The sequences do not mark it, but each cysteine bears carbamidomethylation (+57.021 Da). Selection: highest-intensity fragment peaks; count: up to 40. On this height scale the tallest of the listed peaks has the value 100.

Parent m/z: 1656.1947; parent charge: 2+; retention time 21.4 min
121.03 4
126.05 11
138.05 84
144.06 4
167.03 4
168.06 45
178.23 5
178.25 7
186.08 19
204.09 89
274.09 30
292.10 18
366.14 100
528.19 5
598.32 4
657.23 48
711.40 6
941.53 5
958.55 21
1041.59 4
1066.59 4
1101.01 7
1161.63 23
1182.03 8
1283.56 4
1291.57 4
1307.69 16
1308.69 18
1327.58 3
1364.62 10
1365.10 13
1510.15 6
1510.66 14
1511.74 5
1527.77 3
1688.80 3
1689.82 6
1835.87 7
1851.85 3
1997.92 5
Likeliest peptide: TPLTAN[Glycan:HexNAc4Hex5Fuc1NeuAc2]ITK as its M+2 isotope (confidence 0.90)
Modifications: an N-glycan of composition HexNAc4Hex5Fuc1NeuAc2 on N6
Molecular formula: C132H221N17O79
Calculated mass: 3308.3799 Da
Intensity explained: 80%
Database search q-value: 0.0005
Precursor neutral mass: 3310.375 Da (M+2 peak)
Ion assignments:
121.03 4 ?
126.05 11 ?
138.05 84 ox HexNAc fragment
144.06 4 ox HexNAc fragment
167.03 4 ?
168.06 45 ox HexNAc-2H2O
178.23 5 ?
178.25 7 ?
186.08 19 ox HexNAc-H2O
204.09 89 ox HexNAc
274.09 30 ox NeuAc-H2O
292.10 18 ox NeuAc
366.14 100 ox HexHexNAc
528.19 5 ox Hex2HexNAc
598.32 4 b_6+
657.23 48 ox HexHexNAcNeuAc
711.40 6 b_7+
941.53 5 ?
958.55 21 Y0+
1041.59 4 ?
1066.59 4 ?
1101.01 7 ?
1161.63 23 Y1+
1182.03 8 ?
1283.56 4 ?
1291.57 4 ?
1307.69 16 Y1+Fuc+
1308.69 18 Y1+Fuc+ iso1
1327.58 3 ?
1364.62 10 ?
1365.10 13 ?
1510.15 6 ?
1510.66 14 ?
1511.74 5 ?
1527.77 3 ?
1688.80 3 Y4+
1689.82 6 Y4+ iso1
1835.87 7 ?
1851.85 3 ?
1997.92 5 ?

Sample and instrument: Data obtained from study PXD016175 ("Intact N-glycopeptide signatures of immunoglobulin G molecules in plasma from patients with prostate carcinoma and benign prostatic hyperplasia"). Sample origin: Homo sapiens. Conditions of this sample: material: blood plasma, purified IgG; clinical group: prostate carcinoma; extract: HILIC N-glycopeptide enrichment. Protease: trypsin. Mass spectrometer Orbitrap Fusion Lumos, fragmentation HCD.